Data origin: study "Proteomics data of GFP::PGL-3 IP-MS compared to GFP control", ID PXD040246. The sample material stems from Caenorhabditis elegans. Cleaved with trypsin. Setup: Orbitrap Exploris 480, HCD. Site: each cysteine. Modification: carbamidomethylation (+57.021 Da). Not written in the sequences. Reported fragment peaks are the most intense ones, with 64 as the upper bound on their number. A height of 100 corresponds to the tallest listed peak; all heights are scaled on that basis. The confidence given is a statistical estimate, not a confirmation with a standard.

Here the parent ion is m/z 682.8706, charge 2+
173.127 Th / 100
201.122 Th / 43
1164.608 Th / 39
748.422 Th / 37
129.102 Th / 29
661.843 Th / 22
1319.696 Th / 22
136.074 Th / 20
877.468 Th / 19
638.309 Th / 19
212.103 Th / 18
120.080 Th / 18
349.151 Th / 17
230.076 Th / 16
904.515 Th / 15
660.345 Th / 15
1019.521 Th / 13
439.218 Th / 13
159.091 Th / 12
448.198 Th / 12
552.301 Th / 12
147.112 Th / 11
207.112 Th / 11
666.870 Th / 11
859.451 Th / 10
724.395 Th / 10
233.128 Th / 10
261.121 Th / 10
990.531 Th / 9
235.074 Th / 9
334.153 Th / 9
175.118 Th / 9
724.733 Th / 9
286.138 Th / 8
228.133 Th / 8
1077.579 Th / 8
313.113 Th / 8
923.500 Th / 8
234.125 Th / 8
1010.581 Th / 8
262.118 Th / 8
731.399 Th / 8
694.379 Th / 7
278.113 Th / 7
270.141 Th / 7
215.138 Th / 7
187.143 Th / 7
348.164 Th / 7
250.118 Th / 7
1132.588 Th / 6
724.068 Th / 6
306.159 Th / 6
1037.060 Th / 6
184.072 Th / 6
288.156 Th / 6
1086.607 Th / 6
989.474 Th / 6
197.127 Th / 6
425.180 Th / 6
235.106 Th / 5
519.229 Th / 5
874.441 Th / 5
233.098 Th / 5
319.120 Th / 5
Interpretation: SISSLEPVLYEK
Conf.: near certain
Elemental formula: C62H101N13O21
Calculated mass: 1363.7235 Da
Error: +2.3 ppm
Matched intensity: 44%
Source protein: Transcription initiation factor TFIID subunit 2 (taf-2, Q9TYN3)
Explained peaks: y1 at 147.112, y3 at 439.218, y4 at 552.301, y6 at 748.422, y7 at 877.468, y9 at 1077.579, y10 at 1164.608, b2 at 201.122, b3 at 288.156, y1-H2O at 129.102, y6-NH3 at 731.399, y7-H2O at 859.451, b3-H2O at 270.141, a2 at 173.127, int(PV) at 197.127, immonium Y at 136.074